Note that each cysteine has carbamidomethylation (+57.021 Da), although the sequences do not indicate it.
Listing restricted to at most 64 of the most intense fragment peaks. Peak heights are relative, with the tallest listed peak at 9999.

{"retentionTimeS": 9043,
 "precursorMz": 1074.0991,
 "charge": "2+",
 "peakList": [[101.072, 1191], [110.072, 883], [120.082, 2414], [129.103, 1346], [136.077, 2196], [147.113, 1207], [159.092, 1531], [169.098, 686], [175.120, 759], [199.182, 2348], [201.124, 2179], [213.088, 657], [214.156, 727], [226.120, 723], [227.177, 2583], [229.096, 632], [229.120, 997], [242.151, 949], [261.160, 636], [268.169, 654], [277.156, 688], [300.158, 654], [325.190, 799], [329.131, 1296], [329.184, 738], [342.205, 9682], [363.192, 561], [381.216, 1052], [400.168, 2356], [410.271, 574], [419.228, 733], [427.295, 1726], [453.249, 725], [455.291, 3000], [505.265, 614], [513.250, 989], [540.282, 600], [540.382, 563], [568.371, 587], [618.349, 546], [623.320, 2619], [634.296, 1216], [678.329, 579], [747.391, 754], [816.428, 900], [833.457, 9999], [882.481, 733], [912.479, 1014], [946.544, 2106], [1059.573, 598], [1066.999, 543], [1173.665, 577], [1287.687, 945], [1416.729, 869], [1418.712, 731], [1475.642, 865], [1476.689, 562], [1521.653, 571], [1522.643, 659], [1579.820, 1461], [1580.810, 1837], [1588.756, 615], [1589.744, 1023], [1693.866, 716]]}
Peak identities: Imm-Q (101.07), Imm-F (120.08), y1-H2O (129.10), Imm-Y (136.08), y1 (147.11), a2 (199.18), int. LD-CO (201.12), b2 (227.18), int. NN (229.10), int. LD (229.12), y2-NH3 (277.16), int. PIN (325.19), b3 (342.21), y3 (381.22), a4 (427.30), int. PINQ (453.25), b4 (455.29), int. DIIY (505.27), int. PINQS (540.28), a5 (540.38), b5 (568.37), y5 (623.32), y7-NH3 (816.43), y7 (833.46), y8 (946.54), y10 (1173.67), y11 (1287.69), y12 (1416.73), y13 (1579.82), y13 iso1 (1580.81)
Match: ILDIIYENNLLPINQSFK
ID confidence: very high
Monoisotopic mass: 2146.1674 Da
Mass error: +7.6 ppm
Explained intensity: 68%
Cleavages seen: 12 of 17
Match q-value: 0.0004
Protein match: Sorting nexin MVP1 (MVP1, Q3MPQ4)
Protein positions: 140-157
Observed mass: 2146.184 Da

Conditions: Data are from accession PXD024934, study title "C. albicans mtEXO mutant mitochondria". Sample organism: Candida albicans. Sample conditions: material: isolated mitochondria; extract: FASP trypsin digest. Proteins were cut into peptides with trypsin. Fragmentation: HCD; instrument: LTQ Orbitrap Elite.